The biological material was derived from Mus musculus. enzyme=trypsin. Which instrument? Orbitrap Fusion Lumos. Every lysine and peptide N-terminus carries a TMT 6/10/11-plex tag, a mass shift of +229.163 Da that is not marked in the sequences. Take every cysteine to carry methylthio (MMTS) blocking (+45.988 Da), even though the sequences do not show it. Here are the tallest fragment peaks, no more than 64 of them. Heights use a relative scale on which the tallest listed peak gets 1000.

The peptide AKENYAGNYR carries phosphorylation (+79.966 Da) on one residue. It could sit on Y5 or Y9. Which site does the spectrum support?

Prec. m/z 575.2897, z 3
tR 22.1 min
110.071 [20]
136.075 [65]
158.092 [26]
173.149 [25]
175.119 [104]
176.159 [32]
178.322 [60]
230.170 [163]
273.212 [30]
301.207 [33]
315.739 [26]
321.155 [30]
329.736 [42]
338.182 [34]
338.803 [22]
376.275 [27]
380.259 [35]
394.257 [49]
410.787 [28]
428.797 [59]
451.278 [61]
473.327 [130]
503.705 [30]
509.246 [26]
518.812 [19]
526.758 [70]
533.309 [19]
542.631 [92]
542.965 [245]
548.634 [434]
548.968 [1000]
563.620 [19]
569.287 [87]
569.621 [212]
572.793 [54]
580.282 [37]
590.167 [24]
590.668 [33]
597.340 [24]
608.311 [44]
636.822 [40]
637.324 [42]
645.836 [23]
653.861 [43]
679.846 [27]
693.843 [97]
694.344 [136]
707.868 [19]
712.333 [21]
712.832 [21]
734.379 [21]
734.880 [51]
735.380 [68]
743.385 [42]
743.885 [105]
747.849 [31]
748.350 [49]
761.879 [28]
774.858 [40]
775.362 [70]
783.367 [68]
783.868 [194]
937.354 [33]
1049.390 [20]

It is on Y5, making the peptide AKENY(ph)AGNYR. Looking at b5^2 at 572.793, b6^2 at 608.311 and b8^2 at 693.843, the match is with Y5, not with Y9.

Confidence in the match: 99%
Ion assignments: y1 (175.119) | y2 (338.182) | y4 (509.246) | y5 (580.282) | y7 (937.354) | y9^2 (712.333) | b1 (301.207) | b2^2 (329.736) | b3^2 (394.257) | b4^2 (451.278) | b5^2 (572.793) | b6^2 (608.311) | b7^2 (636.822) | b8^2 (693.843) | y1-NH3 (158.092) | y2-NH3 (321.155) | a1 (273.212) | parent-H3PO4^3 (542.631) | parent-H2O^3 (569.287) | imm. Y (136.075) | cleaved tag (230.170) | b7^2 M+1 (637.324) | b8^2 M+1 (694.344) | y9^2 M+1 (712.832)